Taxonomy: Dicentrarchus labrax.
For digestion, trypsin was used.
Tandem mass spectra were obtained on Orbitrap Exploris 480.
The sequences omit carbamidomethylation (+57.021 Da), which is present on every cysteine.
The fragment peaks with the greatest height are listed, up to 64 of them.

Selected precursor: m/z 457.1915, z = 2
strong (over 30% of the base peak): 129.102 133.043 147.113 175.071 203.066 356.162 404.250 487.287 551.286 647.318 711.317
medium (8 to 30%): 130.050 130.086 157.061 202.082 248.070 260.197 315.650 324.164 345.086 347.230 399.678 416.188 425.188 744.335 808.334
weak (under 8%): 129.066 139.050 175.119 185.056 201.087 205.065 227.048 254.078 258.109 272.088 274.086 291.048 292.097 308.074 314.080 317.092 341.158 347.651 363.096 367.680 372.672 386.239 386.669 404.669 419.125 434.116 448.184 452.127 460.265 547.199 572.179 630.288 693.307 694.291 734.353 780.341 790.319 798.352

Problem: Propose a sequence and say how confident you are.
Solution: DSCM[Oxidation]GSLK
Confidence in the match: high

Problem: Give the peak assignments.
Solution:
129.102: y1-H2O
130.086: y1-NH3
133.043: C(cam) immonium
147.113: y1
175.071: a2
185.056: b2-H2O
203.066: b2
205.065: internal M[Oxidation]G
248.070: internal SC
260.197: y2
274.086: internal M[Oxidation]GS-H2O
292.097: internal M[Oxidation]GS
308.074: internal CM[Oxidation]
324.164: y6-CH4SO^2+
345.086: b3-H2O
347.230: y3
347.651: y6-NH3^2+
356.162: y6^2+
363.096: b3
367.680: y7-CH4SO^2+
386.239: y4-H2O
399.678: y7^2+
404.250: y4
448.184: parent-H2O^2+
452.127: internal SCM[Oxidation]G
487.287: y5-CH4SO
551.286: y5
647.318: y6-CH4SO
693.307: y6-H2O
694.291: y6-NH3
711.317: y6
734.353: y7-CH4SO
780.341: y7-H2O
798.352: y7

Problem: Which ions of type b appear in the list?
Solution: b2 and b3.

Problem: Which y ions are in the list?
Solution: y1, y2, y3, y4, y5, y6 and y7.